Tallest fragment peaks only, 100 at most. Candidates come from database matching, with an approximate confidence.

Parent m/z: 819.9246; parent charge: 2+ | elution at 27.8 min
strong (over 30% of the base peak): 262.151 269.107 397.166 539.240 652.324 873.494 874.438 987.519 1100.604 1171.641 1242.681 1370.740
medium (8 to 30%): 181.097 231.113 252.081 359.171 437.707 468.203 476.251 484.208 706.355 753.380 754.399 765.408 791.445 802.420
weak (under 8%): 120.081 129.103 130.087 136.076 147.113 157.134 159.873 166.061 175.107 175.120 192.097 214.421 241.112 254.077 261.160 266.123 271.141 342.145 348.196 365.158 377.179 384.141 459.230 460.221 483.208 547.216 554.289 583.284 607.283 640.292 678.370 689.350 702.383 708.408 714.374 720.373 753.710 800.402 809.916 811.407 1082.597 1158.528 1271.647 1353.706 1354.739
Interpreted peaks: 175.120 = y1 +R; 262.151 = y2 +S; 377.179 = y3 +D; 874.438 = y8; 987.519 = y9 +L; 1100.604 = y10 +L; 1171.641 = y11 +A; 1242.681 = y12 +A; 1370.740 = y13 +Q; 754.399 = y14^2+ +H; 269.107 = b2 +MH; 397.166 = b3 +Q; 468.203 = b4 +A; 539.240 = b5 +A; 652.324 = b6 +L; 765.408 = b7 +L; 359.171 = y3-18; 1082.597 = y10-18; 1353.706 = y13-17; 241.112 = a2; 811.407 = parent-17^2+; 266.123 = HQ internal; 271.141 = QAA internal
First choice: MHQAALLGQALQDSR
Confidence: 99%
Modified residues: none
Molecular formula: C68H115N23O22S
Calculated monoisotopic mass: 1637.8308 Da
Precursor mass error: +2.4 ppm
Matched intensity: 64%
Cleavages seen: 10 of 14
Protein match: Thioredoxin reductase 1, cytoplasmic (TXNRD1, Q16881)
Protein's organism: Homo sapiens
Precursor neutral mass: 1637.835 Da
Stretches of unproven order: G8-Q12

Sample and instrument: Sample origin: Homo sapiens. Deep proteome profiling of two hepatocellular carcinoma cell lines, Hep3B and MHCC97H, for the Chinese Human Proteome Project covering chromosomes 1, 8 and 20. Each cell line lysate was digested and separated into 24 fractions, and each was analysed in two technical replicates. Conditions of this sample: run type: fraction series; strain: MHCC97H; material: cells; health: hepatocellular carcinoma; method: Q Exactive, data-dependent LC-MS/MS; fraction: fraction 11. Fragmented using HCD.